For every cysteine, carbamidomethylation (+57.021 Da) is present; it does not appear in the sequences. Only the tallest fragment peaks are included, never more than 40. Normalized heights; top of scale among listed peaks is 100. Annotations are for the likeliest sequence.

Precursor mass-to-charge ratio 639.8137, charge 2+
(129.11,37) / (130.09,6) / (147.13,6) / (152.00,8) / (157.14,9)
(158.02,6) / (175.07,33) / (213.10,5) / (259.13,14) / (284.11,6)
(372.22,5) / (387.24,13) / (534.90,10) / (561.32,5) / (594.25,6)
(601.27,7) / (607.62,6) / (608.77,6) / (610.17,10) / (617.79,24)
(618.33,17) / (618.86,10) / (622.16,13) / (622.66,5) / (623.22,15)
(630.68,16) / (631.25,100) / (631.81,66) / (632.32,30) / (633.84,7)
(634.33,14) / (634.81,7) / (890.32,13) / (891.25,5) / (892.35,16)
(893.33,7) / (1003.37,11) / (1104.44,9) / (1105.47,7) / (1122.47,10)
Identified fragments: 175.07: y1 +R, 561.32: y5, 892.35: y8 +GNC, 1122.47: y10 +TE, 387.24: b3 +RTE, 890.32: b8, 1003.37: b9 +L, 1104.44: b10 +T, 157.14: y1-18, 259.13: y2-17, 372.22: y3-17, 129.11: a1, 631.25: parent-18^2, 891.25: b8+i, 893.33: y8+i
Candidate: RTEGNCTALTR
Certainty: 99%
Other candidates: n/a
Chemical formula: C49H87N19O19S
Theoretical neutral mass: 1277.6146 Da
Mass error: -1.4 ppm
Share of listed intensity explained: 48%
From protein: Cornulin (CRNN, Q9UBG3)
Taxon: Homo sapiens
Neutral mass: 1277.613 Da
Termini: one end was not made by the enzyme

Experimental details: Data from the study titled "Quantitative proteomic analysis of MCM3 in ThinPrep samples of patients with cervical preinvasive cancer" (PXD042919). Species sampled: Homo sapiens. The sample: material: cervical cytology cells (ThinPrep liquid-based sample); method: Orbitrap Fusion Lumos, DDA. Protein digestion was performed with trypsin. The fragment scans are low resolution (about ±0.5 m/z).